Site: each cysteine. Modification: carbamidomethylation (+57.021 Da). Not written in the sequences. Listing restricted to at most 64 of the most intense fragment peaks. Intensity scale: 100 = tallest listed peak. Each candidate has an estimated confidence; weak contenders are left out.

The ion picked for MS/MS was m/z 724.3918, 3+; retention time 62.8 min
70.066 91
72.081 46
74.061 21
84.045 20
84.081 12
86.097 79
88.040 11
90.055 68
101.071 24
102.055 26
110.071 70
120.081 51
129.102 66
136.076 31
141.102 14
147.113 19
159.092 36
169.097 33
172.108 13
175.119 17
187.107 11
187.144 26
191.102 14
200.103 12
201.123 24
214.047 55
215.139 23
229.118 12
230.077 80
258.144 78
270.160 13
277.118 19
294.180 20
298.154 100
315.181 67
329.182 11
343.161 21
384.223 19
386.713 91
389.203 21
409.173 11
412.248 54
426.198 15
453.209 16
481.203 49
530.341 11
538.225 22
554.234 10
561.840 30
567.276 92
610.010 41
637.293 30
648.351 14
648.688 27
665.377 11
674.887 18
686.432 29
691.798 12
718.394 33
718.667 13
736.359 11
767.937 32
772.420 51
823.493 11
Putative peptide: DIDHGVVSPELSVHGVKNLR - 0.99
Molecular formula: C94H155N29O30
Theoretical neutral mass: 2170.1495 Da
Matched intensity: 38%
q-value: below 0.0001
Protein match: Glucose-methanol-choline oxidoreductase (CNAG_05258, J9VS38)
Protein positions: 527-546
Protein's organism: Cryptococcus neoformans
Marked peaks:
  175.119 y1+
  530.341 y4+
  686.432 y6+
  823.493 y7+
  412.248 y7++
  561.840 y10++
  674.887 y12++
  767.937 y14++
  610.010 y17+++
  648.351 y18+++
  229.118 b2+
  481.203 b4+
  538.225 b5+
  637.293 b6+
  736.359 b7+
  88.040 a1+
  201.123 a2+
  453.209 a4+
  70.066 P immonium
  72.081 V immonium
  84.045 E-H2O immonium
  84.081 K-NH3 immonium
  86.097 L/I immonium
  102.055 E immonium
  110.071 H immonium
  648.688 y18+++ isotope

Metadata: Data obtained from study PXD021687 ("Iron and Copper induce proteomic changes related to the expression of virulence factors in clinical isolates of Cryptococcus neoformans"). The biological material was derived from Cryptococcus neoformans VNI. Experimental condition: strain: clinical isolate 2807 (VNI); material: cytoplasmic protein extract of yeast cells; medium: minimal medium. Cleavage enzyme: trypsin. Tandem mass spectra were obtained on Q Exactive HF.